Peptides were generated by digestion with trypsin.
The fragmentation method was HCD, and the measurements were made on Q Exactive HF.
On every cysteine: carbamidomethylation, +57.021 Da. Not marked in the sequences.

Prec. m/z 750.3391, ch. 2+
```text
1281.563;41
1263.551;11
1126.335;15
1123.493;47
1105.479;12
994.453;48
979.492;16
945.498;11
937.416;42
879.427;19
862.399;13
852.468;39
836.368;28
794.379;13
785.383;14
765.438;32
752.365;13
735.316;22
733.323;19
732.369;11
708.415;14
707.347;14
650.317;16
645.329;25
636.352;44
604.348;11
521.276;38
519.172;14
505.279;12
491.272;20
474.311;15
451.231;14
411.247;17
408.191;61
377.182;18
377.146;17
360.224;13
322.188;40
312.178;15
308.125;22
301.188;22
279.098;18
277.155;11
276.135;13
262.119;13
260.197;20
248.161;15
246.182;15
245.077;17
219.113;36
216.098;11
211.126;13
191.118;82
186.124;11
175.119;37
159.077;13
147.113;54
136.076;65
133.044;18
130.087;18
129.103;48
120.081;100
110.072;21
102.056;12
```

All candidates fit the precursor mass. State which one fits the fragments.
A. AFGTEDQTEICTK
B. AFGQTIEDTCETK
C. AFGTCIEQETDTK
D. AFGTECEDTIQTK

Select A (AFGTEDQTEICTK). b and y ions matched to peaks: 12 for A, 7 for B, 7 for C and 8 for D.

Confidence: very high
Annotation: immonium E 102.056; immonium F 120.081; y1-H2O 129.103; y1-NH3 130.087; immonium C(cam) 133.044; y1 147.113; int(GT) 159.077; a2 191.118; b2 219.113; int(ED) 245.077; y2 248.161; b3 276.135; b4 377.182; y3 408.191; y4 521.276; y5 650.317; y7-NH3 862.399; y7 879.427; y8 994.453; y9-H2O 1105.479; y9 1123.493; y11-H2O 1263.551; y11 1281.563